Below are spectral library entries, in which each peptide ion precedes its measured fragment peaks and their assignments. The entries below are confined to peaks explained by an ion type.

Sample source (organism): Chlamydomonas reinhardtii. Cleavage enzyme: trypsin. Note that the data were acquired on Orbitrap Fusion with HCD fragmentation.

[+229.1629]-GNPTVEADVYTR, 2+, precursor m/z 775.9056
112.087 2 Imm-R-NH3
136.076 8 Imm-Y
158.092 4 y1-NH3
175.119 25 y1
230.171 23 cleaved tag
259.141 13 y2-NH3
259.197 4 a1
265.119 4 int. YT
276.166 4 y2
287.192 17 b1
298.103 3 int. EAD-H2O
316.115 4 int. EAD
373.240 20 a2
401.235 54 b2
415.180 3 int. VEAD
422.205 10 y3-NH3
439.232 6 y3
498.292 3 b3
521.276 2 y4-NH3
538.299 100 y4
581.328 3 b4-H2O
599.336 18 b4
613.284 5 int. PTVEAD
636.305 3 y5-NH3
653.326 5 y5
670.410 13 a5
680.395 3 b5-H2O
698.406 25 b5
724.365 22 y6
766.901 21 prec-H2O²⁺
767.396 38 prec-NH3²⁺
799.452 5 a6
827.449 24 b6
853.407 16 y7
898.485 8 b7
952.476 11 y8
995.503 2 b8-H2O
1013.512 92 b8
1053.527 8 y9
1084.584 4 a9
1112.583 20 b9
1132.565 3 y10-H2O
1150.577 53 y10
1264.622 10 y11
1275.637 8 b10
How sure: 99%

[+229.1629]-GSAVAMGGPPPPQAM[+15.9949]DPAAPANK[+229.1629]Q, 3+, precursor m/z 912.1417
104.052 2 Imm-M
141.102 1 int. PA-CO
167.118 1 int. PP-CO
169.097 3 int. PA
195.113 1 int. PP
230.172 3 cleaved tag
240.133 3 int. PAA
246.092 1 int. MGG
284.125 2 int. DPA
323.172 2 int. PPQ
334.107 1 int. AM[+15.9949]D
374.222 1 b2
393.738 6 y5²⁺
417.266 1 a3
420.224 3 int. PPPQ
429.256 3 y6²⁺
445.261 5 b3
491.262 2 int. PPPQA
504.335 3 y2
513.299 3 y8²⁺
516.334 3 a4
517.276 3 int. PPPPQ
541.245 1 int. PPQAM[+15.9949]
544.331 10 b4
559.216 2 int. PQAM[+15.9949]D
587.370 1 a5
588.316 2 int. PPPPQA
615.367 17 b5
618.376 4 y3
638.296 2 int. PPPQAM[+15.9949]
640.397 3 int. PANK[+229.1629]
656.271 6 int. PPQAM[+15.9949]D
689.417 2 y4
718.408 2 a6
746.409 10 b6
769.450 2 y5-NH3
786.471 62 y5
803.430 12 b7
808.935 4 y14-CH4SO²⁺
832.457 4 a8
840.935 7 y14²⁺
857.500 13 y6
860.451 100 b8
880.953 1 y15-NH3²⁺
889.460 7 y15²⁺
905.982 4 y16-CH4SO²⁺
928.545 4 y7
929.514 3 a9
937.989 5 y16²⁺
957.503 14 b9
1008.566 2 y8-NH3
1025.596 38 y8
1054.553 3 b10
1123.600 2 y9-NH3
1140.622 8 y9
1223.656 3 y10-CH4SO
1287.651 3 y10
1294.698 2 y11-CH4SO
1358.691 3 y11
1447.774 1 b14
1583.809 2 y13
1616.869 1 y14-CH4SO
1930.931 1 b19-H2O
How sure: 99%

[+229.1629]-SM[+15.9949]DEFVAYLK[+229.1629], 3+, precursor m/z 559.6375
102.055 2 Imm-E
120.081 34 Imm-F
136.076 38 Imm-Y
143.118 1 int. VA-CO
171.113 2 int. VA
207.113 10 int. AY-CO
230.171 7 cleaved tag
235.108 5 int. AY
245.077 3 int. DE
249.160 7 int. YL-CO
277.155 2 int. YL
317.201 1 b1
326.717 2 y3²⁺
359.250 1 y1-NH3
376.276 85 y1
464.238 7 b2
489.361 86 y2
515.268 4 b3-CH4SO
579.266 17 b3
644.311 9 b4-CH4SO
652.425 66 y3
680.316 3 a4
708.309 73 b4
723.462 65 y4
791.379 14 b5-CH4SO
822.531 8 y5
827.384 10 a5
837.370 3 b5-H2O
855.378 100 b5
890.449 8 b6-CH4SO
926.455 4 a6
954.447 22 b6
961.485 9 b7-CH4SO
969.600 1 y6
1025.484 29 b7
1188.548 3 b8
How sure: 99%

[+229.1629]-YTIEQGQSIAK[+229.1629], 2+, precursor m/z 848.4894
136.075 4 Imm-Y
230.170 100 cleaved tag
365.239 24 a1
376.276 58 y1
393.234 56 b1
447.313 64 y2
466.290 5 a2
476.275 4 b2-H2O
494.282 52 b2
560.396 18 y3
579.372 14 a3
589.355 4 b3-H2O
607.366 40 b3
647.430 42 y4
708.409 13 a4
736.409 70 b4
775.488 13 y5
832.511 68 y6
836.476 10 a5
839.482 62 prec-H2O²⁺
864.469 53 b5
921.486 21 b6
942.562 7 y7-H2O
943.535 20 y7-NH3
960.570 52 y7
1021.560 12 a7
1049.542 31 b7
1089.609 61 y8
1118.572 12 b8-H2O
1136.582 36 b8
1202.694 30 y9
1231.658 11 b9-H2O
1249.661 26 b9
1286.723 5 y10-NH3
1303.743 48 y10
1320.705 32 b10
How sure: 99%